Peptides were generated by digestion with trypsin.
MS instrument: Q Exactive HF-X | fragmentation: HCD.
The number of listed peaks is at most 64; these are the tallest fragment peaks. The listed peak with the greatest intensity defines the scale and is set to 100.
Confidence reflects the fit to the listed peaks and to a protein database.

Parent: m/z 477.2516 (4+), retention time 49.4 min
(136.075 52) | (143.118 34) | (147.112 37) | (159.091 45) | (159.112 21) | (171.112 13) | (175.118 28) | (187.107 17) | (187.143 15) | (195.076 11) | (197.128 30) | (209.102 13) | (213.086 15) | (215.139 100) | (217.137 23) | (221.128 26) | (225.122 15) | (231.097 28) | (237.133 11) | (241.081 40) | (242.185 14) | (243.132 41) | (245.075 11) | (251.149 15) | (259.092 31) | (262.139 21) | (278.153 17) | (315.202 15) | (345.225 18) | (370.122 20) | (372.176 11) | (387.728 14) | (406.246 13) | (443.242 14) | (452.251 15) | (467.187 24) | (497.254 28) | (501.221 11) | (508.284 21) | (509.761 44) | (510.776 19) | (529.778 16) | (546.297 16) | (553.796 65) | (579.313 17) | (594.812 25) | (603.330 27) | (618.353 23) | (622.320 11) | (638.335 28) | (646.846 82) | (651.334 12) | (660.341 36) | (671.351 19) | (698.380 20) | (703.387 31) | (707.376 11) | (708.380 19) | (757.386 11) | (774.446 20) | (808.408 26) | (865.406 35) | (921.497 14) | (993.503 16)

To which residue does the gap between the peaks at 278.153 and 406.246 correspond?
Measured gap 128.093 versus residue mass 128.095: a match to lysine (K).

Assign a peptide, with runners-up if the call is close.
{"LEEELSVLKDQTDKMK": "high"}

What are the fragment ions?
mz,ion
147.112,y1
215.139,a2
225.122,b2-H2O
243.132,b2
278.153,y2
372.176,b3
406.246,y3
497.254,y8++
501.221,b4
553.796,y9++
594.812,y10-NH3++
603.330,y10++
622.320,y5
638.335,y11-NH3++
646.846,y11++
703.387,y12++
865.406,y7
993.503,y8
Further peaks fit a co-eluting peptide: HAEEPWVHLHYYGLR (4+), giving y1 175.118, b2 209.102, y3 345.225, b4 467.187, y4 508.284, y5 671.351, y6 808.408, y7 921.497